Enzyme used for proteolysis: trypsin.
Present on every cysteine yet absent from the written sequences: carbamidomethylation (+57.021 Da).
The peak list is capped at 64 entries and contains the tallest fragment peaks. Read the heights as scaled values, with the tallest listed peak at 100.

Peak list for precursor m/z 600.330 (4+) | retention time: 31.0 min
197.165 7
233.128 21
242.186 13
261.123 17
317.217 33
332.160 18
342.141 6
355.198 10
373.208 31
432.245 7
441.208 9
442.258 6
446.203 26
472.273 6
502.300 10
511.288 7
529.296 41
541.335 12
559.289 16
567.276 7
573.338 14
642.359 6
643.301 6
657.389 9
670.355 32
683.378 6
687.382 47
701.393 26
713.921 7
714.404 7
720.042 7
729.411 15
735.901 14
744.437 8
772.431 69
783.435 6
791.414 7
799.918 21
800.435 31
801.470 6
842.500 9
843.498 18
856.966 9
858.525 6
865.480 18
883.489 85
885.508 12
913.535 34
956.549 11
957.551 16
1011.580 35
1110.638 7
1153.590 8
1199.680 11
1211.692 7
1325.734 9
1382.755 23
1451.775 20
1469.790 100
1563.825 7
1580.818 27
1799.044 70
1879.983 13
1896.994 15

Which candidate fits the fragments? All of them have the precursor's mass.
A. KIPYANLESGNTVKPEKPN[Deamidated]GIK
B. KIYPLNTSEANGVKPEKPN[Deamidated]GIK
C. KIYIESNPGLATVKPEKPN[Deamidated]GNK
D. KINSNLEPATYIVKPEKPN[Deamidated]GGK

Answer: A

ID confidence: high
Annotation: 317.217 [y3]; 432.245 [y4]; 529.296 [y5]; 657.389 [y6]; 883.489 [y8]; 1011.580 [y9]; 1110.638 [y10]; 1211.692 [y11]; 1325.734 [y12]; 1382.755 [y13]; 1469.790 [y14]; 799.918 [y15++]; 1896.994 [y18]; 242.186 [b2]; 502.300 [b4]; 573.338 [b5]; 687.382 [b6]; 865.480 [y8-H2O]; 683.378 [y13-NH3++]; 1451.775 [y14-H2O]; 1580.818 [y15-H2O]; 791.414 [y15-NH3++]; 1879.983 [y18-NH3]; 670.355 [b6-NH3]; 783.435 [b7-NH3]; 233.128 [PY-CO internal]; 261.123 [PY internal]; 332.160 [PYA internal]; 355.198 [KPE internal]; 446.203 [PYAN internal]; 559.289 [PYANL internal]; 567.276 [PEKPN[Deamidated] internal]